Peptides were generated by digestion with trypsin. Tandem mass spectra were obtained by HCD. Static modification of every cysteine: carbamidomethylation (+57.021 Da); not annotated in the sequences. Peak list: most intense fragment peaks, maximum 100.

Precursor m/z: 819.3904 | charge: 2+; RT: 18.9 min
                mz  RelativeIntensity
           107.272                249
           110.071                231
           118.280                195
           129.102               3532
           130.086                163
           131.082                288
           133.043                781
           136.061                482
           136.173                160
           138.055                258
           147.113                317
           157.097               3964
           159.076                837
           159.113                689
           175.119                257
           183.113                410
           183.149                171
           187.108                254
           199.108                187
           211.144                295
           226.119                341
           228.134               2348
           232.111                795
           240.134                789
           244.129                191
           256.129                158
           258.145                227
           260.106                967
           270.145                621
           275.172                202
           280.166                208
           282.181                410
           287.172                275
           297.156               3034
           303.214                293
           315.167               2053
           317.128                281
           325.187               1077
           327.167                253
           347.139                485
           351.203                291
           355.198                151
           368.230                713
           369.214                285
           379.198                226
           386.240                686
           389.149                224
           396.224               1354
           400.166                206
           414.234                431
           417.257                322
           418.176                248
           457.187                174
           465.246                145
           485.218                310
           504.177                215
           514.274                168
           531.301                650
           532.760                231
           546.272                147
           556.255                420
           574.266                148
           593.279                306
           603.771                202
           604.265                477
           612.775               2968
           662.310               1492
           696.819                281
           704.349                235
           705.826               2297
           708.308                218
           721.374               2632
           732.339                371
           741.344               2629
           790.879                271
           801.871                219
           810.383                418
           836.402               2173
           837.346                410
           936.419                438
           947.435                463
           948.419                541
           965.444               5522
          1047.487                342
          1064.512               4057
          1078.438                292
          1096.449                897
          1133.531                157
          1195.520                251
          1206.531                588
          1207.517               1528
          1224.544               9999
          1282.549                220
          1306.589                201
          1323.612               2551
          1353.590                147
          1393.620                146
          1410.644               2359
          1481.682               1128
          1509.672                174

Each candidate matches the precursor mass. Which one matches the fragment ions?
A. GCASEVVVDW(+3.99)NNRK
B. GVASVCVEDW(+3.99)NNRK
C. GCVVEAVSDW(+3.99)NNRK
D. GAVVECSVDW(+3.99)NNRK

Option: B; peptide: GVASVCVEDW(+3.99)NNRK.

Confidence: 90%
Peak assignments:
129.102: a_2+
130.086: y_1-NH3+
131.082: int(AS-CO)
133.043: immonium C(cam)
147.113: y_1+
157.097: b_2+
159.076: int(AS)
159.113: int(SV-CO)
187.108: int(SV)
228.134: b_3+
232.111: int(VC-CO)
240.134: int(VAS-H2O)
258.145: int(VAS)
260.106: int(VC)
287.172: a_4+
297.156: b_4-H2O+
303.214: y_2+
315.167: b_4+
347.139: int(SVC)
386.240: a_5+
389.149: int(CVE)
396.224: b_5-H2O+
414.234: b_5+
417.257: y_3+
418.176: int(ASVC)
504.177: int(CVED)
514.274: y_4-NH3+
531.301: y_4+
532.760: y_8++
546.272: a_6+
556.255: b_6-H2O+
574.266: b_6+
603.771: y_9-H2O++
604.265: y_9-NH3++
612.775: y_9++
662.310: y_10++
696.819: y_11-H2O++
704.349: y_5-NH3+
705.826: y_11++
721.374: y_5+
732.339: y_12-H2O++
741.344: y_12++
790.879: y_13++
810.383: p-H2O++
836.402: y_6+
947.435: y_7-H2O+
948.419: y_7-NH3+
965.444: y_7+
1047.487: y_8-NH3+
1064.512: y_8+
1206.531: y_9-H2O+
1207.517: y_9-NH3+
1224.544: y_9+
1306.589: y_10-NH3+
1323.612: y_10+
1393.620: y_11-NH3+
1410.644: y_11+
1481.682: y_12+